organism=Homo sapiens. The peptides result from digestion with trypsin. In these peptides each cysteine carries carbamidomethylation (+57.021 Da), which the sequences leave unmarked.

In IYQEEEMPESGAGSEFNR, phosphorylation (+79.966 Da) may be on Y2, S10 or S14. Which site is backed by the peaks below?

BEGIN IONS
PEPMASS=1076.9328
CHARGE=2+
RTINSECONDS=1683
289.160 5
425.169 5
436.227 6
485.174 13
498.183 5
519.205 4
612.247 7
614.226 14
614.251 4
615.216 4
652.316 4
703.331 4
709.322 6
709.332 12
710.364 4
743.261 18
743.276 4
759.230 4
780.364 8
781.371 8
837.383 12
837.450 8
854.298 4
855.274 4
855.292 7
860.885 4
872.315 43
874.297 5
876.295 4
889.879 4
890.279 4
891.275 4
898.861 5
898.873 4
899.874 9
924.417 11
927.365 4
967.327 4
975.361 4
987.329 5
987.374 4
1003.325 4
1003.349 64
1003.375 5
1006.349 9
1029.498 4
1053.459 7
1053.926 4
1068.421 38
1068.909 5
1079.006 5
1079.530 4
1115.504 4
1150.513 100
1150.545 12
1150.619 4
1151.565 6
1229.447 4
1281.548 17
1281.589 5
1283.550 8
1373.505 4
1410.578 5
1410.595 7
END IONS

Assigned site Y2: IY(ph)QEEEMPESGAGSEFNR. The assignment to Y2 agrees with b6 at 872.315, b7 at 1003.349 and y11 at 1150.513, while the assignment to S10 does not. The modification must be on Y2, not on S14, to fit b6 at 872.315, b7 at 1003.349 and y11 at 1150.513.

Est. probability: 99%
Interpreted peaks:
| m/z | ion |
|---|---|
| 1150.513 | y11 |
| 1003.349 | b7 |
| 872.315 | b6 |
| 1068.421 | parent-NH3²⁺ |
| 743.261 | b5 |
| 1281.548 | y12 |
| 614.226 | b4 |
| 485.174 | b3 |
| 837.383 | y8 |
| 924.417 | y9 |
| 780.364 | y7 |
| 1410.595 | y13 |
| 1053.459 | y10 |
| 436.227 | y3 |
| 709.322 | y6 |
| 289.160 | y2 |
| 1373.505 | b11 |
| 652.316 | y5 |
| 854.298 | b6-H2O |
| 898.873 | y16²⁺ |
| 889.879 | y16-H2O²⁺ |
| 855.274 | b6-NH3 |
| 1229.447 | b9 |